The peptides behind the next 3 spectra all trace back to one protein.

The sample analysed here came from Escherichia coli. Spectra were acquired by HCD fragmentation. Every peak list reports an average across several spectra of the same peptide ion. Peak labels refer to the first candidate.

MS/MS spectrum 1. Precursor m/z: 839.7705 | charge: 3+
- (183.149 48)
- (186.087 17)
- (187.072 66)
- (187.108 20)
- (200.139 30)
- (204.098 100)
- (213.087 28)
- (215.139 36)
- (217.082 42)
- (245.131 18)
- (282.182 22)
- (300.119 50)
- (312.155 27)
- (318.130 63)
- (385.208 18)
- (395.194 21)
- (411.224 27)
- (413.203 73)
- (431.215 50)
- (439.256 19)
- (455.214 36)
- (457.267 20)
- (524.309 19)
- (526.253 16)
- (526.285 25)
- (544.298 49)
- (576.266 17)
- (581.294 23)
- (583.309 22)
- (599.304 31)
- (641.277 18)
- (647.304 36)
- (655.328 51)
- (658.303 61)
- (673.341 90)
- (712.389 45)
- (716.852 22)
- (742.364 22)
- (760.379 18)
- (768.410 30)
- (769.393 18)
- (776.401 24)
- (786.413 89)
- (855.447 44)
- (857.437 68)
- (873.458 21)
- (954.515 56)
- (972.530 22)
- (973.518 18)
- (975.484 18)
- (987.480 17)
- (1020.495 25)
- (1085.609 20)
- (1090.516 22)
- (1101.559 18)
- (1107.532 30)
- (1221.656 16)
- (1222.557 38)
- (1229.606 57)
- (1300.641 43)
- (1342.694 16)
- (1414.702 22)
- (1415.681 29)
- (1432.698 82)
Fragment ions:
mz,ion
204.098,y2 +AN
658.303,y6
857.437,y8 +AK
1020.495,y9 +Y
1107.532,y10 +S
1222.557,y11 +D
1432.698,y13 +PL
716.852,y13++
217.082,b2 +TD
318.130,b3 +T
431.215,b4 +L
544.298,b5 +L
673.341,b6 +E
873.458,b8 +IS
972.530,b9 +V
1085.609,b10 +L
186.087,y2-H2O
187.072,y2-NH3
641.277,y6-NH3
1415.681,y13-NH3
300.119,b3-H2O
413.203,b4-H2O
526.285,b5-H2O
655.328,b6-H2O
768.410,b7-H2O
855.447,b8-H2O
954.515,b9-H2O
187.108,int. SV
200.139,int. AK
213.087,int. PD
215.139,int. TL
439.256,int. LPLD
455.214,int. PDIE
457.267,int. TLLE
526.253,int. PDIEA
576.266,int. PLDSY
647.304,int. PLDSYA
973.518,b9 M+1
Top hit: TDTLLEISVLPLDSYAKPDIEAN
How sure: almost certain

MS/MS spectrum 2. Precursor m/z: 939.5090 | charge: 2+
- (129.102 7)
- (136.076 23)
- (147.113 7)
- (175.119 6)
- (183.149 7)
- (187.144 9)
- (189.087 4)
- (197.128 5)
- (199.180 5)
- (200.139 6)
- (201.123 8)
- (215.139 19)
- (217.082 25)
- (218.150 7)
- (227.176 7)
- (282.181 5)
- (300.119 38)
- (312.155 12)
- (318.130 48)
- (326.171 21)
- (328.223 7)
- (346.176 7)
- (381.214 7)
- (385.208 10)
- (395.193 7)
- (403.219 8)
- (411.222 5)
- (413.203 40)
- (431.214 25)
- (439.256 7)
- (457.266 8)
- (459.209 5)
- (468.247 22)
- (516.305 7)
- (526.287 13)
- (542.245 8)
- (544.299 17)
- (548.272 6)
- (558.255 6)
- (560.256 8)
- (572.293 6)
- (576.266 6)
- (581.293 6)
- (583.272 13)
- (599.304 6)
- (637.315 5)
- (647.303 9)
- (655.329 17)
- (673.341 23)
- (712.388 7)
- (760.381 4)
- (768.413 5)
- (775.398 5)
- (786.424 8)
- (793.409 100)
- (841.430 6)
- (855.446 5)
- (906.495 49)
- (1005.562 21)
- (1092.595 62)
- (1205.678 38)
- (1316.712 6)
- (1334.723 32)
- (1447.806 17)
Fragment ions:
mz,ion
147.113,y1 +K
218.150,y2 +A
381.214,y3 +Y
468.247,y4 +S
583.272,y5 +D
793.409,y7 +PL
906.495,y8 +L
1005.562,y9 +V
1092.595,y10 +S
1205.678,y11 +I
1334.723,y12 +E
1447.806,y13 +L
217.082,b2 +TD
318.130,b3 +T
431.214,b4 +L
544.299,b5 +L
673.341,b6 +E
786.424,b7 +I
129.102,y1-H2O
200.139,y2-H2O
201.123,y2-NH3
775.398,y7-H2O
1316.712,y12-H2O
300.119,b3-H2O
413.203,b4-H2O
526.287,b5-H2O
655.329,b6-H2O
768.413,b7-H2O
855.446,b8-H2O
189.087,a2
403.219,a4
516.305,a5
187.144,int. TL-CO
197.128,int. TL-H2O
199.180,int. LL-CO
215.139,int. TL
227.176,int. LL
326.171,int. PLD
328.223,int. TLL
439.256,int. LPLD
457.266,int. TLLE
576.266,int. PLDSY
647.303,int. PLDSYA
136.076,immonium Y
Top hit: TDTLLEISVLPLDSYAK
How sure: almost certain

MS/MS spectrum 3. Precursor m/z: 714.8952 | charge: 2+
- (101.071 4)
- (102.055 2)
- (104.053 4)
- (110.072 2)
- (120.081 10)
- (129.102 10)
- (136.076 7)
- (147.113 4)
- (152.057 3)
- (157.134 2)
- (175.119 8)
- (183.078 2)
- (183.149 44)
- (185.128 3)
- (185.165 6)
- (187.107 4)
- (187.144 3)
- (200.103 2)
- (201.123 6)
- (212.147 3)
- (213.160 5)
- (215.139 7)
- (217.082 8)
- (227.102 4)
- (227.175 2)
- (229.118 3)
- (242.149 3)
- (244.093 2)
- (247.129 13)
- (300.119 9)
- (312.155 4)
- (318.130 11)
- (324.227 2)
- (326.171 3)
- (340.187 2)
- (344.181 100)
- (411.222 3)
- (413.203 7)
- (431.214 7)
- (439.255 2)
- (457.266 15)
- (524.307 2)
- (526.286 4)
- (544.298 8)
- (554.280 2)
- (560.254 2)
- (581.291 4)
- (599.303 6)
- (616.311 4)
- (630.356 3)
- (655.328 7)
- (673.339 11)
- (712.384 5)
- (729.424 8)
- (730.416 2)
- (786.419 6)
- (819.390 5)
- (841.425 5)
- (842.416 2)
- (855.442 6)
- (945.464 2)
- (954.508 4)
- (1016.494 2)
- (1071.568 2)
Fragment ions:
mz,ion
247.129,y2 +LD
344.181,y3 +P
457.266,y4 +L
217.082,b2 +TD
318.130,b3 +T
431.214,b4 +L
544.298,b5 +L
673.339,b6 +E
786.419,b7 +I
229.118,y2-H2O
326.171,y3-H2O
439.255,y4-H2O
300.119,b3-H2O
413.203,b4-H2O
526.286,b5-H2O
655.328,b6-H2O
855.442,b8-H2O
954.508,b9-H2O
185.165,int. VL-CO
187.107,int. SV
187.144,int. TL-CO
201.123,int. IS
213.160,int. VL
215.139,int. TL
227.175,int. LL
324.227,int. LPL
102.055,immonium E
Top hit: TDTLLEISVLPLD
How sure: almost certain

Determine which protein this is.
Outer membrane protein Slp (slp, P37194).

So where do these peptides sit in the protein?
TDTLLEISVLPLD (67-79), TDTLLEISVLPLDSYAK (67-83), TDTLLEISVLPLDSYAKPDIEAN (67-89).

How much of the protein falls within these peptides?
23 of 188 residues; coverage 12%.